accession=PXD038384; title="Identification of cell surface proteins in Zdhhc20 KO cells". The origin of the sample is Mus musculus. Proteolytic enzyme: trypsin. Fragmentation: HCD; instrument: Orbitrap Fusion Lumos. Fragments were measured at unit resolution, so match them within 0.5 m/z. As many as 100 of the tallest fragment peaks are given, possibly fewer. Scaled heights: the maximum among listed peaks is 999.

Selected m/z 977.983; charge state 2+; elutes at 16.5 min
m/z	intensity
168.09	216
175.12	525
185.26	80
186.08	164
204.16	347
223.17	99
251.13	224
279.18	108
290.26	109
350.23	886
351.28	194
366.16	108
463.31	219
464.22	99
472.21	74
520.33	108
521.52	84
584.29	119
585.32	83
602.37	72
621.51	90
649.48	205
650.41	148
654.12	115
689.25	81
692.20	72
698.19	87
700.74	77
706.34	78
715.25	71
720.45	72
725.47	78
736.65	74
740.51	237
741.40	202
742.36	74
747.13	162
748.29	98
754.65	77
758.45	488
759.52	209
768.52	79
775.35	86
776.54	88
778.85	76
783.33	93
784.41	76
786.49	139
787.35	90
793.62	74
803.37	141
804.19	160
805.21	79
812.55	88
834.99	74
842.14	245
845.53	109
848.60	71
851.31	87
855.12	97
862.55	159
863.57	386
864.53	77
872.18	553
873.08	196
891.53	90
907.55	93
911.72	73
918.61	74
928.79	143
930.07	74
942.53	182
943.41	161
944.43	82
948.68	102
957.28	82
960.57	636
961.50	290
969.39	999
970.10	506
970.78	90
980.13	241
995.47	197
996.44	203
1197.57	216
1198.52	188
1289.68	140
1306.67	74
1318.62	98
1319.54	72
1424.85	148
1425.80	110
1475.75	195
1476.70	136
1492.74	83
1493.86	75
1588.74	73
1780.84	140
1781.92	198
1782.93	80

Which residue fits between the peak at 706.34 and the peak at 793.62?
gap=87.28; residue=serine (S); residue mass=87.03

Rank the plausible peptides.
  VIHLGEGSSDSDQAIRDR | secure, 99%

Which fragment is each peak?
175.12 (y1); 185.26 (a2); 290.26 (y2); 350.23 (b3); 351.28 (b3 iso1); 463.31 (b4); 520.33 (b5); 649.48 (b6); 706.34 (b7); 740.51 (y6-H2O); 758.45 (y6); 759.52 (y6 iso1); 775.35 (b8-H2O); 793.62 (b8); 803.37 (y15++); 862.55 (b9-H2O); 872.18 (y16++); 942.53 (y8-H2O); 960.57 (y8); 961.50 (y8 iso1); 969.39 (parent-H2O++); 995.47 (b10); 1197.57 (b12); 1198.52 (b12 iso1); 1306.67 (y12); 1492.74 (y14 or b15-NH3); 1588.74 (y15-NH3); 1780.84 (b17)

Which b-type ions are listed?
b3, b4, b5, b6, b7, b8, b10, b12 and b17.